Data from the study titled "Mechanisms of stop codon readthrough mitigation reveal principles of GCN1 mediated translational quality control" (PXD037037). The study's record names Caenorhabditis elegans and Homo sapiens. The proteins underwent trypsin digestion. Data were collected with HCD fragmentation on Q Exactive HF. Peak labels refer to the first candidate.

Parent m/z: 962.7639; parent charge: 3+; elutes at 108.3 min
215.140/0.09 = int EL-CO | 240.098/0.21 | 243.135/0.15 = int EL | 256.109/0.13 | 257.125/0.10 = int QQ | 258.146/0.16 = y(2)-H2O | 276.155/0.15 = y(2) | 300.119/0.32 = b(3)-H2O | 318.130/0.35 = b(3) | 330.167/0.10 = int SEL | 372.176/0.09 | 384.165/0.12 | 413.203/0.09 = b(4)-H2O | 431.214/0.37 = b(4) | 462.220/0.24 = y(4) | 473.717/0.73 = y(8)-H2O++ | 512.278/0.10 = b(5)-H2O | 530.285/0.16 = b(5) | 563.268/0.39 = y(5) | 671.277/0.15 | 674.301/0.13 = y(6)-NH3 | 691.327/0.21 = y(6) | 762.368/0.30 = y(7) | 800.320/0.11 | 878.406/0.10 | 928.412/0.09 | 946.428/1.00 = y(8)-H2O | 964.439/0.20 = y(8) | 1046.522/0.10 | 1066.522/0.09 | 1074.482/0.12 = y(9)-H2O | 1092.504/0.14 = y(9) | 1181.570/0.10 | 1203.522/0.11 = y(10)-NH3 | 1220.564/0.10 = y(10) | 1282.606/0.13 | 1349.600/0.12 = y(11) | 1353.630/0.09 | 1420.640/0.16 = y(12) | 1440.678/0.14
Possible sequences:
1. TSELVYNQESEWAEQQW(ox)AQTGEEK: 90%
Modifications: oxidation on W17 | Molecular formula: C124H180N32O48 | Calculated mass: 2885.2628 Da | Error: +2.5 ppm | Matched intensity: 79% | Bonds covered: 13 of 23 | From protein: Vitellogenin-6 (vit-6, P18948) | Location: 311-334 | Neutral mass: 2885.270 Da